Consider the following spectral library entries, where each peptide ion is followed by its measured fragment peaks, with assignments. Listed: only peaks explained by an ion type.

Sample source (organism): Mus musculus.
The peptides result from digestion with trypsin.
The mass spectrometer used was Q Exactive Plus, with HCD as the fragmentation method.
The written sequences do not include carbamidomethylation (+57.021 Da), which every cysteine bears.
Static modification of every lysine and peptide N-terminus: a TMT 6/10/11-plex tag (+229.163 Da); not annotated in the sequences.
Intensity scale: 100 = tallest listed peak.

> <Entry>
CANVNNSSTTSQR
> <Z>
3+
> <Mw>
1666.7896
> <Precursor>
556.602
# peak_mz, height, ion
101.071, 2, imm. Q
112.087, 3, imm. R-NH3
158.092, 9, y1-NH3
171.075, 2, ST-H2O internal
175.118, 28, y1
184.071, 7, NS-H2O internal
189.087, 2, ST internal
201.097, 2, NN-CO internal
202.082, 5, NS internal
214.118, 2, NV internal
216.097, 7, SQ internal
229.092, 7, NN internal
230.169, 26, intact tag
286.150, 7, y2-NH3
288.143, 9, y5-NH3 2+
303.176, 5, y2
362.205, 6, a1
373.182, 5, y3-NH3
390.200, 43, b1
433.240, 8, a2
461.237, 28, b2
473.243, 2, y4-H2O
474.230, 2, y4-NH3
491.256, 23, y4
547.284, 15, a3
575.279, 100, b3
592.303, 26, y5
646.352, 11, a4
661.325, 5, y6-H2O
674.347, 32, b4
679.333, 27, y6
748.354, 2, y7-H2O
766.367, 24, y7
771.359, 3, b5-NH3
788.391, 17, b5
863.382, 2, y8-NH3
880.405, 8, y8
977.422, 7, y9-NH3
994.447, 2, y9
Est. probability: 0.99

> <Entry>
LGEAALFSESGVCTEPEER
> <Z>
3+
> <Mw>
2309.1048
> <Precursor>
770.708
# peak_mz, height, ion
102.055, 12, imm. E
112.087, 3, imm. R-NH3
120.081, 100, imm. F
133.043, 11, imm. C(cam)
145.060, 2, SG internal
158.092, 5, y1-NH3
175.119, 37, y1
189.087, 5, SE-CO internal
199.071, 11, SE-H2O internal
199.107, 6, EP-CO internal
207.112, 4, FS-CO internal
217.082, 10, SE internal
217.097, 12, FS-H2O internal
226.118, 5, SGV-H2O internal
227.102, 11, EP internal
230.170, 29, intact tag
234.090, 3, CT-CO internal
235.107, 6, FS internal
244.074, 4, CT-H2O internal
244.128, 4, SGV internal
259.092, 3, EE internal
262.085, 4, CT internal
286.103, 7, SES-H2O internal
287.134, 5, y2-NH3
304.114, 2, SES internal
304.161, 30, y2
315.259, 4, a1
343.253, 8, b1
356.144, 7, EPE internal
373.117, 4, CTE-H2O internal
373.170, 3, ESGV internal
391.127, 3, CTE internal
400.275, 3, b2
433.204, 2, y3
501.323, 2, a3
513.229, 14, y4-NH3
529.317, 18, b3
530.256, 61, y4
572.359, 3, a4
600.354, 36, b4
641.287, 3, y5-H2O
643.396, 10, a5
659.298, 10, y5
671.391, 100, b5
756.480, 8, a6
760.345, 17, y6
784.474, 77, b6
811.356, 3, y14-H2O 2+
902.362, 2, y7-H2O
903.352, 3, y7-NH3
903.549, 2, a7
920.375, 34, y7
931.542, 18, b7
1000.566, 6, b8-H2O
1018.575, 5, b8
1019.442, 7, y8
1076.464, 14, y9
1147.617, 3, b9
1163.497, 13, y10
1273.662, 2, b11-H2O
1291.669, 4, b11
1379.572, 5, y12
Est. probability: 0.99

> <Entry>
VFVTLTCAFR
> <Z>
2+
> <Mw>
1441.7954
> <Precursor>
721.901
# peak_mz, height, ion
112.087, 3, imm. R-NH3
120.081, 15, imm. F
133.043, 5, imm. C(cam)
158.092, 11, y1-NH3
175.118, 36, y1
230.169, 100, intact tag
301.242, 19, a1
305.160, 5, y2-NH3
329.237, 20, b1
348.189, 2, FVT internal
448.312, 2, a2
476.305, 13, b2
553.254, 2, y4
575.373, 10, b3
654.299, 2, y5
658.409, 5, b4-H2O
676.422, 11, b4
767.383, 3, y6
789.505, 3, b5
872.545, 2, b6-H2O
890.552, 3, b6
967.497, 4, y8
1114.566, 15, y9
Est. probability: 0.99